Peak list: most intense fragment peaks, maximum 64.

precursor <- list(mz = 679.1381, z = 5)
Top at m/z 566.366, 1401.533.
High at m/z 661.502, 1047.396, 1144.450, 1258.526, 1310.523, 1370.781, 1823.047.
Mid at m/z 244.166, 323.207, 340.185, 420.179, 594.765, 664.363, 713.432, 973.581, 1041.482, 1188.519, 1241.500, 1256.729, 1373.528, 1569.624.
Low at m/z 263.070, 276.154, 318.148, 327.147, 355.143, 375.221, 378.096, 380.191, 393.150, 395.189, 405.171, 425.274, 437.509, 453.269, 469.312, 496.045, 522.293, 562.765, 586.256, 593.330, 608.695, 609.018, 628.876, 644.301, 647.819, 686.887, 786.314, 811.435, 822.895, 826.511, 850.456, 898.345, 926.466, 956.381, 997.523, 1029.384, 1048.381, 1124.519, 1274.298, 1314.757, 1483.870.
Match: (cam)-SC(cam)DKTHTC(cam)PPC(cam)PAPELLGGPSVFLFPPKPK (70%)
Measured neutral mass: 3390.654 Da
Ions assigned:
y2 244.166
internal-PPK 323.207
internal-PEL 340.185
internal-C(cam)PP 355.143
internal-PAPE 395.189
internal-PELL 453.269
y4 469.312
y5 566.366
y11(2+) 628.876
y6 713.432
b6 786.314
y7 826.511
y8 973.581
b8-18 1029.384
b8 1047.396
b9 1144.450
b10 1241.500
y11 1256.729
y13 1370.781
b11 1401.533
y14 1483.870
b13 1569.624
y17 1823.047

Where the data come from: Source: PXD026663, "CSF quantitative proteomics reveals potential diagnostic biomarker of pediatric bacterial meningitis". The sample was obtained from Homo sapiens. Recorded for this sample: material: cerebrospinal fluid. Protease for the digest: trypsin. Acquisition was done on Q Exactive. Processing: isotope clusters collapsed and converted to charge 1; other peaks left as measured.